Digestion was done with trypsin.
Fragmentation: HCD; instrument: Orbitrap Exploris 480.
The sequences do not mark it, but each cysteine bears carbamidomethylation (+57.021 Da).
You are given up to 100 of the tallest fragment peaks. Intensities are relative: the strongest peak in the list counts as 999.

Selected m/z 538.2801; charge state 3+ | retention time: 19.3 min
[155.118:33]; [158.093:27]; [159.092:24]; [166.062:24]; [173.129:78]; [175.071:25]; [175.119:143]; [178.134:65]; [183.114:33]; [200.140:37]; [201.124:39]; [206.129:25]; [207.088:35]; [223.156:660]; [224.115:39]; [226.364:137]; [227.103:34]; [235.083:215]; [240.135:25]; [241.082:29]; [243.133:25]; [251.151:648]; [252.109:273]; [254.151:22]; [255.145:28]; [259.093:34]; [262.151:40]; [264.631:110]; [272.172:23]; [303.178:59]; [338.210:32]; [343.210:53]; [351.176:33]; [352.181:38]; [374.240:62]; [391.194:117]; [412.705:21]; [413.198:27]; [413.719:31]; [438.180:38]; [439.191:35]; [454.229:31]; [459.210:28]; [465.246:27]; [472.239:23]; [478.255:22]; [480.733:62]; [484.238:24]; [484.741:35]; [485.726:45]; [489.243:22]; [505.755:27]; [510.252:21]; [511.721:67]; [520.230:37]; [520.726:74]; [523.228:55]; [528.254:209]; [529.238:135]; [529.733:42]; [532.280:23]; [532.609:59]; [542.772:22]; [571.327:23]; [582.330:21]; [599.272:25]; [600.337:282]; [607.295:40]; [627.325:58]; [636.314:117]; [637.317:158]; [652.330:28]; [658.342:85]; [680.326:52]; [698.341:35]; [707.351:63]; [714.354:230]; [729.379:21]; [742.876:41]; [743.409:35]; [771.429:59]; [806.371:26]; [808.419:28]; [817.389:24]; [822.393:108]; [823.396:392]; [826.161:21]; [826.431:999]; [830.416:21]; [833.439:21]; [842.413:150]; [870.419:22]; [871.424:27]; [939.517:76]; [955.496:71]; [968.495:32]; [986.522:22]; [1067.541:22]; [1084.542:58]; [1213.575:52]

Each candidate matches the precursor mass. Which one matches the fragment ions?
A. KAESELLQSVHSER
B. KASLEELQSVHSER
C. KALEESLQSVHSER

It is B, KASLEELQSVHSER.

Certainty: 99%
Annotated peaks: y1-NH3 158.093 | y1 175.119 | b2-NH3 183.114 | b2 200.140 | y4++ 264.631 | y3 391.194 | y7-H2O++ 412.705 | y7-NH3++ 413.198 | internal SLEE 459.210 | y8++ 478.255 | y4 528.254 | parent-H2O+++ 532.280 | parent-NH3+++ 532.609 | y9++ 542.772 | y10++ 607.295 | y5 627.325 | b6 658.342 | y12-H2O++ 698.341 | y12++ 707.351 | y6 714.354 | y13++ 742.876 | b7 771.429 | y7 842.413 | y8 955.496 | b9 986.522 | y9 1084.542 | y10 1213.575
Apparently also in the isolation window: HLPEPEGGLK [z=2] - b2 251.151 | y4 374.240 | y6 600.337 | y7 729.379 | b8 817.389 | y8 826.431 | y9 939.517